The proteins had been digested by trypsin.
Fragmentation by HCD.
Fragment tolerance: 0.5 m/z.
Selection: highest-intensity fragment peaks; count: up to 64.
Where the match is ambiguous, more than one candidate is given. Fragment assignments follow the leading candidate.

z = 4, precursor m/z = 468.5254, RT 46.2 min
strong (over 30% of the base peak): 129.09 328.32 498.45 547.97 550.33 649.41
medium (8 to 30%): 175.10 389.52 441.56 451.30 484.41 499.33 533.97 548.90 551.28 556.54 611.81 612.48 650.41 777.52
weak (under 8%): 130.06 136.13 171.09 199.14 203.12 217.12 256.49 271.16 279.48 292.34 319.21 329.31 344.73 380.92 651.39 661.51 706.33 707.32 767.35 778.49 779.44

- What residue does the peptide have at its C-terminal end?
  R, that is, arginine.

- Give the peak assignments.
  y1 +R 175.10, y3 +LY 451.30, y4 +V 550.33, y9^2 547.97, b6 777.52, b6^2 389.52, b13^2 767.35, imm Y 136.13, b6 13C 778.49

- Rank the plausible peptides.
  KERHLLYGRPAVLYR
Match confidence: 99%